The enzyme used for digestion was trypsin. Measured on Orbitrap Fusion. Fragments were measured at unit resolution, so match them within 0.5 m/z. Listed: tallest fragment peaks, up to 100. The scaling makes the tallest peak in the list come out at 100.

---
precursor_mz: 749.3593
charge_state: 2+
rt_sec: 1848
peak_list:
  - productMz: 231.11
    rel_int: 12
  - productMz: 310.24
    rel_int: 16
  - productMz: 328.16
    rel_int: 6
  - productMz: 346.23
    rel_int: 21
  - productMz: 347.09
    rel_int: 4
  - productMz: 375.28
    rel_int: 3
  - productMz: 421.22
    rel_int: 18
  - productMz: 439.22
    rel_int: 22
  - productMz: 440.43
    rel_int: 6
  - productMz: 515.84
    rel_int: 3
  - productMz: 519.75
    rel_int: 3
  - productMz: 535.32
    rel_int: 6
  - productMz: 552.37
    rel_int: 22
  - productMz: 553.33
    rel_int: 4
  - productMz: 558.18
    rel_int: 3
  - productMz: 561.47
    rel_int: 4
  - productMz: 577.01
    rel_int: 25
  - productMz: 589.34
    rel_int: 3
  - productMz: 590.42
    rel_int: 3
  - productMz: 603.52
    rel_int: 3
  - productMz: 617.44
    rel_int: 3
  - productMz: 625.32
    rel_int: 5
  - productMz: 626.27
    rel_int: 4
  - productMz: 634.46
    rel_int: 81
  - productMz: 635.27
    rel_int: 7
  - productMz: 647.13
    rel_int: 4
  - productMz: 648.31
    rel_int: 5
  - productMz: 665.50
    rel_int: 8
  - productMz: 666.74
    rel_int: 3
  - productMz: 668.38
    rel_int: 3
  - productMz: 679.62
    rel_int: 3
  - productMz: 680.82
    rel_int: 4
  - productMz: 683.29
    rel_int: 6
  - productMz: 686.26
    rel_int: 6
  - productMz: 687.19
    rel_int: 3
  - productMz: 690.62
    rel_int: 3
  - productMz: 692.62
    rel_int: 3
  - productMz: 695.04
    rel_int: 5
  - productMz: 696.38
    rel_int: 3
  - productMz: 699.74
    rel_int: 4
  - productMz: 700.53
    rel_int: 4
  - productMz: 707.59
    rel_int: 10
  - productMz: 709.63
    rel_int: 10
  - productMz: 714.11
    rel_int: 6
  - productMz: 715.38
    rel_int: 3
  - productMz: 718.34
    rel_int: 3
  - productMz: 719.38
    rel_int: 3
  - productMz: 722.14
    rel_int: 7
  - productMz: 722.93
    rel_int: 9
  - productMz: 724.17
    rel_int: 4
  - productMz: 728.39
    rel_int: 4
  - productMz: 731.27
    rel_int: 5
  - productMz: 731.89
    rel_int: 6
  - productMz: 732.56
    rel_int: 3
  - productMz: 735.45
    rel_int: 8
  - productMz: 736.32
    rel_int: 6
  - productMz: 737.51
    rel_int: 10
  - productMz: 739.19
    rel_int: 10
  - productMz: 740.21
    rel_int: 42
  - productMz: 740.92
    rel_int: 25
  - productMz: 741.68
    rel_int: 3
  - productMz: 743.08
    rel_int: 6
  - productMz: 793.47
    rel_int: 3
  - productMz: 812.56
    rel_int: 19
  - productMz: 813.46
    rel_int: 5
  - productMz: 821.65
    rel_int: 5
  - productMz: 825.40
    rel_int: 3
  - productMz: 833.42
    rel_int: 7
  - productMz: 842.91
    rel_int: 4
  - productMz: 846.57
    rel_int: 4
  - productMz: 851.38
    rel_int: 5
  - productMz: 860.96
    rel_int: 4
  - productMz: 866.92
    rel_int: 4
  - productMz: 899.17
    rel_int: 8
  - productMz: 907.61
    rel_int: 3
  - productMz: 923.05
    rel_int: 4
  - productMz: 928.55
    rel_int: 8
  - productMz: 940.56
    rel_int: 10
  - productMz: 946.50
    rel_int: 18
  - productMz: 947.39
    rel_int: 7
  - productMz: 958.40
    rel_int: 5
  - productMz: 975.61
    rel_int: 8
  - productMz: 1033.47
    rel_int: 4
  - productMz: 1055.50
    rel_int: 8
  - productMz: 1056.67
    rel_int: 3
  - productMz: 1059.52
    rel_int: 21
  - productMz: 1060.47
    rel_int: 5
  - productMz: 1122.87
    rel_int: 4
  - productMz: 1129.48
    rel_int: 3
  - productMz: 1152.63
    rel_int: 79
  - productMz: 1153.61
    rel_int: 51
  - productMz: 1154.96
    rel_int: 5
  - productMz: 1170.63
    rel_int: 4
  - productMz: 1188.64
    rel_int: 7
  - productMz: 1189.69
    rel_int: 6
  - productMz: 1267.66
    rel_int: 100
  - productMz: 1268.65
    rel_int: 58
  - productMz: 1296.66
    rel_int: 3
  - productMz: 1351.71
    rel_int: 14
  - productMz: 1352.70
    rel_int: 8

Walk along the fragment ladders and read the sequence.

For precursor m/z 749.3593 and charge 2+: neutral mass 1496.704 Da.

y fragments, read from the C-terminus, starting with one water and one proton (19.018):
y2 310.24: +291.22 = a gap consistent with C(+57.02) + M, or K/Q + Y
y3 439.22: +128.98 = E
y4 552.37: +113.15 = L/I
y5 665.50: +113.13 = L/I
y6 812.56: +147.06 = F
y7 940.56: +128.00 = K/Q
y8 1055.50: +114.94 = D
y9 1152.63: +97.13 = P
y10 1267.66: +115.03 = D
From the last y ion to the intact peptide (MH+): 230.05 = a gap consistent with D + D, or E + T, or M + V

Here is the b series, read from the N-terminus and starting from a proton (1.007):
b2 231.11: +230.10 = a gap consistent with D + D, or E + T, or M + V
b3 346.23: +115.12 = D
b5 558.18: +211.95 = a gap consistent with D + P, or L/I + V
b6 686.26: +128.08 = K/Q
b7 833.42: +147.16 = F
b8 946.50: +113.08 = L/I
b9 1059.52: +113.02 = L/I
b10 1188.64: +129.12 = E
b11 1351.71: +163.07 = Y
Gap between the last b ion and the whole peptide (MH+, less water): 127.99 = K/Q

From these steps alone: [gap 230.10]DPD(K/Q)FLLEY(K/Q). L is written for L/I.

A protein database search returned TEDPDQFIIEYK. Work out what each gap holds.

TE weighs 230.090, for the gap of 230.10.
Its calculated mass is 1496.703 Da, and the precursor gives 1496.704.

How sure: confident
Fragment matches: {"310.24": "y2+", "439.22": "y3+", "552.37": "y4+", "665.50": "y5+", "812.56": "y6+", "940.56": "y7+", "1055.50": "y8+", "1152.63": "y9+", "577.01": "y9++", "1267.66": "y10+", "634.46": "y10++", "231.11": "b2+", "346.23": "b3+", "558.18": "b5+", "686.26": "b6+", "833.42": "b7+", "946.50": "b8+", "1059.52": "b9+", "1188.64": "b10+", "1351.71": "b11+", "421.22": "y3-H2O+", "535.32": "y4-NH3+", "328.16": "b3-H2O+", "668.38": "b6-H2O+", "928.55": "b8-H2O+", "1170.63": "b10-H2O+", "740.21": "precursor-H2O++", "553.33": "y4+ iso1", "687.19": "b6+ iso1", "813.46": "y6+ iso1", "947.39": "b8+ iso1", "1056.67": "y8+ iso1", "1060.47": "b9+ iso1", "1153.61": "y9+ iso1", "1189.69": "b10+ iso1", "1268.65": "y10+ iso1", "1352.70": "b11+ iso1"}